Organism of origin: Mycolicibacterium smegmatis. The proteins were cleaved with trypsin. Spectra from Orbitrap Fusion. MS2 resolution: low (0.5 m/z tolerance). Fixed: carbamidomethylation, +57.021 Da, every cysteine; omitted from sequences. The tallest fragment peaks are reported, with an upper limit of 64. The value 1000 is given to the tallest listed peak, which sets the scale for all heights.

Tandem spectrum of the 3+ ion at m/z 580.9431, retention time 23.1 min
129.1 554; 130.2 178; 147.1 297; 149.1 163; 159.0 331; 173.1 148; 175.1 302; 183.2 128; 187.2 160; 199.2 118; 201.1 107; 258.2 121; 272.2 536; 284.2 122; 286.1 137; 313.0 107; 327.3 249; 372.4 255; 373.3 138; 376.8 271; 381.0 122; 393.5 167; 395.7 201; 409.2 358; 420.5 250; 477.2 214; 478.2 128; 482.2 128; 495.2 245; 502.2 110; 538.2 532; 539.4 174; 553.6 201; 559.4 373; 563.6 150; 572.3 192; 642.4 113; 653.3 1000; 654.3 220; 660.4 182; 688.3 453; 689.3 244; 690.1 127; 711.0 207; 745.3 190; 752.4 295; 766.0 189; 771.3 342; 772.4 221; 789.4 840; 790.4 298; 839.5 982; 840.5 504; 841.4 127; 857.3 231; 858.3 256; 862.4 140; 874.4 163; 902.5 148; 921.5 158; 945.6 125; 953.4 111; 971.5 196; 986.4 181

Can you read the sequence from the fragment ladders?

The precursor ion (m/z 580.9431, charge 3+) has a neutral mass of 1739.807 Da.

y ladder as read from the C-terminus, with water plus a proton (19.018) as the base:
y1 175.1: +156.1 = R
y2 272.2: +97.1 = P
y3 409.2: +137.0 = H
y4 538.2: +129.0 = E
y5 653.3: +115.1 = D
y6 752.4: +99.1 = V
y7 839.5: +87.1 = S
From the last y ion to the whole peptide (MH+): 901.3 = an open gap

b ions read from the N-terminal end; the starting point is a proton (1.007):
b2 258.2: +257.2 = a gap that fits A + W, or C(+57.02) + P, or E + K/Q, or R + T (order open)
b? 559.4: +301.2 = a gap that fits D + W (order open)
b? 688.3: +128.9 = E
b? 789.4: +101.1 = T
b? 902.5: +113.1 = L/I

Together the steps give [257.2 Da][301.2 Da]ETLSVDEHPR, with each open stretch written as its mass. Leu and Ile weigh the same, so both are written L.

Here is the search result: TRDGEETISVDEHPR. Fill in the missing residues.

- TR: calculated 257.149, observed 257.2
- DGE: calculated 301.091, observed 301.2
The peptide's calculated mass is 1739.807 Da.

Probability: 99%
Matched peaks: 653.3 [y5] | 839.5 [y7] | 789.4 [b7] | 272.2 [y2] | 538.2 [y4] | 840.5 [y7 isotope] | 688.3 [b6] | 559.4 [b5] | 409.2 [y3] | 771.3 [b7-H2O] | 175.1 [y1] | 790.4 [b7 isotope] | 752.4 [y6] | 376.8 [y6++] | 420.5 [y7++] | 327.3 [y5++] | 689.3 [b6 isotope] | 772.4 [b7-H2O isotope] | 654.3 [y5 isotope] | 477.2 [y8++] | 971.5 [b9-H2O] | 539.4 [y4 isotope] | 187.2 [b3++] | 902.5 [b8] | 258.2 [b2]